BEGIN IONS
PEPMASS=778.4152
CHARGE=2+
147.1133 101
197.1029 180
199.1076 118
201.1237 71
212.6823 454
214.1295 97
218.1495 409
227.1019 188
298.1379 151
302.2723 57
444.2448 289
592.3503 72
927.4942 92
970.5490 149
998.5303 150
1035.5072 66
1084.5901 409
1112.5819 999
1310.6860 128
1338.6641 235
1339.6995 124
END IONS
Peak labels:
  147.1133 y1
  218.1495 y2
  444.2448 y4
  1035.5072 y10
  214.1295 b2
  592.3503 b6
  927.4942 b9
  998.5303 b10
  1112.5819 b11
  1338.6641 b13
  201.1237 y2-NH3
  197.1029 b2-NH3
  970.5490 a10
  1084.5901 a11
  1310.6860 a13
  199.1076 int. PE-CO
  227.1019 int. PE
  298.1379 int. PEA
What it could be:
#1 GRPPIATFSANPEAK, 99%
Monoisotopic mass: 1554.8154 Da
Error: +0.3 ppm
Bond coverage: 8 of 14
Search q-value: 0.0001
Neutral mass: 1554.816 Da
Residues the ladder does not order: G1-R2, P3-I5, T7-S9, P12-E13

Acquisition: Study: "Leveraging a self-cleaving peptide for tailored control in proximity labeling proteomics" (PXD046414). Species sampled: Homo sapiens. Sample conditions: material: cells; extract: streptavidin pull-down of biotinylated proteins. Digestion was done with trypsin. Acquisition was done on Q Exactive HF. Note that fragments of known charge are reported as if singly charged.